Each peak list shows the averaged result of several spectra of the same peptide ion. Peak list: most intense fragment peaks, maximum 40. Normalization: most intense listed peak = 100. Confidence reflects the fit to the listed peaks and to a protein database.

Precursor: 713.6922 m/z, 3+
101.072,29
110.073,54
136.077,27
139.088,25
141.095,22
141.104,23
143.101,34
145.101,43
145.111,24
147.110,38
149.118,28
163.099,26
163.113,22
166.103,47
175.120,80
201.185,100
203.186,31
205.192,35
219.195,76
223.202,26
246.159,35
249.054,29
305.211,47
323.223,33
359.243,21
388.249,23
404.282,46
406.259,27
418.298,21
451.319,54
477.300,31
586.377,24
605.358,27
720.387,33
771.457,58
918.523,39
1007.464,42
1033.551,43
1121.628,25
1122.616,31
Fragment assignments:
175.120: y1+ +R
246.159: y2+ +A
359.243: y3+ +I
586.377: y5+ +NL
771.457: y7+ +GQ
918.523: y8+ +F
1033.551: y9+ +D
406.259: b1+ +(itraq8)-T
477.300: b2+ +A
605.358: b3+ +Q
720.387: b4+ +D
1007.464: b7+ +N(deam)GD
101.072: imm Q
305.211: tag ion
Assignment: (itraq8)-TAQDN(deam)GDVDFGQNLIAR
Confidence: 99%
PTMs: an iTRAQ 8-plex tag on the N-terminus and deamidation on N5; Formula: C83[13C]7H143N26[15N]O33; Monoisotopic mass: 2138.0547 Da; Bonds covered: 12 of 16; Protein's organism: Escherichia coli; Residues whose order the peaks leave open: N5-D7, G11-Q12, N13-L14

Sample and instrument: The sample material stems from Escherichia coli. Fragmentation | HCD.